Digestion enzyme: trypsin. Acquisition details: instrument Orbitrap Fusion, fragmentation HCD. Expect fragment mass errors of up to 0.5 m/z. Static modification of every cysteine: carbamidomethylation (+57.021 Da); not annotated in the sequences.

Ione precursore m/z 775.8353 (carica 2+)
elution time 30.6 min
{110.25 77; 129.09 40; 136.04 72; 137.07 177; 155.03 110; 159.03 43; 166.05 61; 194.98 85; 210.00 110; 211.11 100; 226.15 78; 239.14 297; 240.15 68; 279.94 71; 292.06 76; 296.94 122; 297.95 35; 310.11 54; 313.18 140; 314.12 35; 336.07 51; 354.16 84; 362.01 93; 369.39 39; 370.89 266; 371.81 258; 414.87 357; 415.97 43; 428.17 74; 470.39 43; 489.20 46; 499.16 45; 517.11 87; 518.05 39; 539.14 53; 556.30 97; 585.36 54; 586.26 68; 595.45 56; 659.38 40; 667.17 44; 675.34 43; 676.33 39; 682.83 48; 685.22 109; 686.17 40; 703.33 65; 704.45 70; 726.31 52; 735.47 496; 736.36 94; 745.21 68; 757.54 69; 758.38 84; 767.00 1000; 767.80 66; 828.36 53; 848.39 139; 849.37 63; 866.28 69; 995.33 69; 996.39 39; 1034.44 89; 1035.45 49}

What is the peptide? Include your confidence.
HTDYWYEQDSAK[Label:13C(6)15N(2)] (very high)

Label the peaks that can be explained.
[(155.03, "y1"), (226.15, "y2"), (313.18, "y3"), (428.17, "y4"), (556.30, "y5"), (848.39, "y7"), (1034.44, "y8"), (239.14, "b2"), (354.16, "b3"), (517.11, "b4"), (703.33, "b5"), (866.28, "b6"), (995.33, "b7"), (137.07, "y1-H2O"), (336.07, "b3-H2O"), (499.16, "b4-H2O"), (489.20, "a4"), (675.34, "a5"), (685.22, "b5-H2O or y6"), (767.00, "parent-H2O 2+"), (136.04, "imm. Y"), (159.03, "imm. W"), (518.05, "b4 isotope"), (849.37, "y7 isotope"), (996.39, "b7 isotope"), (1035.45, "y8 isotope")]

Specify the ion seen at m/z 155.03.
At m/z 155.03: y1, corresponding to the last residue (K), charge 1+.